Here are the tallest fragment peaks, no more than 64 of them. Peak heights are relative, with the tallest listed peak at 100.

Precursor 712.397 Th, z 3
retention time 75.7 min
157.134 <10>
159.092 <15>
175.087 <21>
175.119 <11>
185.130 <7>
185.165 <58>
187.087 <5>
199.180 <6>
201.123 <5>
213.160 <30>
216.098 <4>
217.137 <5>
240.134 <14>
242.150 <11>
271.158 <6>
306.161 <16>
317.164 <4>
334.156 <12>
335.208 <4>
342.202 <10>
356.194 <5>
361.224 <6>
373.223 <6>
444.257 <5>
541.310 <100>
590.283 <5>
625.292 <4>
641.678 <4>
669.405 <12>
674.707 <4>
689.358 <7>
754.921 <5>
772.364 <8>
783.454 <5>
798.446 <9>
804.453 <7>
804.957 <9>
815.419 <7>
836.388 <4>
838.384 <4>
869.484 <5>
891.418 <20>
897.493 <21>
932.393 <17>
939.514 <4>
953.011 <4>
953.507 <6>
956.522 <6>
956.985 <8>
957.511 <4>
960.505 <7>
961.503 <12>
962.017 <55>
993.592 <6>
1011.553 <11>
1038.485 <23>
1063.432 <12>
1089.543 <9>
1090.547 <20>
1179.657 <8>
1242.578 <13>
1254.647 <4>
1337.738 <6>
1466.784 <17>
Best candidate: LVEWVRPLWSAEKPAPTR
ID confidence: very strong
Modifications: none
Formula: C100H155N27O25
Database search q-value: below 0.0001
Species: Paracoccus denitrificans
Observed mass: 2134.169 Da
Order not shown by the fragments: P7-L8, P16-T17
Fragment ions:
157.134 <10> unassigned
159.092 <15> immonium W
175.087 <21> unassigned
175.119 <11> y1
185.130 <7> unassigned
185.165 <58> a2
187.087 <5> unassigned
199.180 <6> unassigned
201.123 <5> unassigned
213.160 <30> b2
216.098 <4> unassigned
217.137 <5> unassigned
240.134 <14> unassigned
242.150 <11> unassigned
271.158 <6> y5^2+
306.161 <16> unassigned
317.164 <4> unassigned
334.156 <12> unassigned
335.208 <4> y6^2+
342.202 <10> b3
356.194 <5> y3-NH3
361.224 <6> unassigned
373.223 <6> y3
444.257 <5> y4
541.310 <100> y5
590.283 <5> unassigned
625.292 <4> unassigned
641.678 <4> y16^3+
669.405 <12> y6
674.707 <4> y17^3+
689.358 <7> unassigned
754.921 <5> y13^2+
772.364 <8> unassigned
783.454 <5> b6
798.446 <9> y7
804.453 <7> y14^2+
804.957 <9> y14^2+ isotope
815.419 <7> unassigned
836.388 <4> unassigned
838.384 <4> unassigned
869.484 <5> y8
891.418 <20> unassigned
897.493 <21> y15^2+
932.393 <17> unassigned
939.514 <4> unassigned
953.011 <4> y16-H2O^2+
953.507 <6> y16-NH3^2+
956.522 <6> y9
956.985 <8> unassigned
957.511 <4> unassigned
960.505 <7> unassigned
961.503 <12> unassigned
962.017 <55> y16^2+
993.592 <6> b8
1011.553 <11> y17^2+
1038.485 <23> unassigned
1063.432 <12> unassigned
1089.543 <9> unassigned
1090.547 <20> unassigned
1179.657 <8> b9
1242.578 <13> unassigned
1254.647 <4> unassigned
1337.738 <6> b11
1466.784 <17> b12

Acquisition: Material from Paracoccus denitrificans PD1222 was analysed. The sample: strain: PD1222; material: cells; time: mid-exponential phase; extract: SDS lysate, tryptic peptides (SP3). The proteins had been digested by trypsin. Spectra were acquired on Q Exactive.